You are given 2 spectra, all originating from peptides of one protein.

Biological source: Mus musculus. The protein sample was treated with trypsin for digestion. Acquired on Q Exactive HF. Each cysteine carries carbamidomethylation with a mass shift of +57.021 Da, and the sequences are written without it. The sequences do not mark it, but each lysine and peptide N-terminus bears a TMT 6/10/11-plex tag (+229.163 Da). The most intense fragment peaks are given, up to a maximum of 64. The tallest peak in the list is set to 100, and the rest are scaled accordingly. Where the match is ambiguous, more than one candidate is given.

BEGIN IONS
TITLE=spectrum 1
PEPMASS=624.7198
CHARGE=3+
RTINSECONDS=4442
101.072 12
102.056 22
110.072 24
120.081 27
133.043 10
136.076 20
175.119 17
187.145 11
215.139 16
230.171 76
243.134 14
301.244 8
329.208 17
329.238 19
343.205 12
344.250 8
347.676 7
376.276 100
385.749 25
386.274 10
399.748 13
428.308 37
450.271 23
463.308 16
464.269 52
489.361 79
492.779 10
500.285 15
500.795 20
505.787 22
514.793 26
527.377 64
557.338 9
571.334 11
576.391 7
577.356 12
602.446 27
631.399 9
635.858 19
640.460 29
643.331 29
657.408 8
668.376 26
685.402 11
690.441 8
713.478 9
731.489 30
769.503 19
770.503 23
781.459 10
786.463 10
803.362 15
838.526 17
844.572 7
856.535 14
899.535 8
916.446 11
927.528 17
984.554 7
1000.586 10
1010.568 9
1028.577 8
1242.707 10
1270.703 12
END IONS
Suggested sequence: RMPALETLEILK
How sure: 99%
Ions assigned:
* 102.056 = imm(E)
* 187.145 = internal TL-CO
* 215.139 = internal TL
* 230.171 = tag ion
* 243.134 = internal LE
* 343.205 = b4²⁺
* 376.276 = y1
* 386.274 = b1
* 399.748 = b5²⁺
* 464.269 = b6²⁺
* 489.361 = y2
* 500.285 = b2-NH3
* 505.787 = b7-H2O²⁺
* 514.793 = b7²⁺
* 571.334 = b8²⁺
* 602.446 = y3
* 635.858 = b9²⁺
* 657.408 = a4
* 668.376 = b4-NH3
* 685.402 = b4
* 713.478 = y4-H2O
* 731.489 = y4
* 781.459 = b5-NH3
* 844.572 = y5
* 899.535 = a6
* 927.528 = b6
* 1000.586 = a7
* 1010.568 = b7-H2O
* 1028.577 = b7
* 1242.707 = a9
* 1270.703 = b9

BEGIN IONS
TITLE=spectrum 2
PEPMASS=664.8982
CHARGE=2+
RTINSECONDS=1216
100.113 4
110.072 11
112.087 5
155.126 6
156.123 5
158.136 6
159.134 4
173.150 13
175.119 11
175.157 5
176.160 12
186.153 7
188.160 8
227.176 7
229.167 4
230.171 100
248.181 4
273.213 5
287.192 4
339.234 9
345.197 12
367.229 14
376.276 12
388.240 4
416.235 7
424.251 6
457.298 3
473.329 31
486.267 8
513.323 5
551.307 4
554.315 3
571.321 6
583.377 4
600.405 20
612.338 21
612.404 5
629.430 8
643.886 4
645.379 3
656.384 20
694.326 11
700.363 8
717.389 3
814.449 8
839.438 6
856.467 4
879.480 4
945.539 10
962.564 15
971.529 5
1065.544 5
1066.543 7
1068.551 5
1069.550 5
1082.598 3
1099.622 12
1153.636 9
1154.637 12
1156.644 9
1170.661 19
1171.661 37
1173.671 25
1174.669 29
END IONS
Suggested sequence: HGFERPK
How sure: 99%
Ions assigned:
* 110.072 = imm(H)
* 112.087 = imm(R-NH3)
* 230.171 = tag ion
* 339.234 = a1
* 367.229 = b1
* 376.276 = y1
* 424.251 = b2
* 473.329 = y2
* 571.321 = b3
* 612.404 = y3-NH3
* 629.430 = y3
* 656.384 = precursor-NH3²⁺
* 700.363 = b4
* 839.438 = b5-NH3
* 856.467 = b5
* 945.539 = y6-NH3
* 962.564 = y6

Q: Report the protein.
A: Pyruvate dehydrogenase phosphatase regulatory subunit, mitochondrial (Pdpr, Q7TSQ8).

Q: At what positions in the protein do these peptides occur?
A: RMPALETLEILK (341-352), HGFERPK (476-482).

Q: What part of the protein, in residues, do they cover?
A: 2% (19 of 878 residues).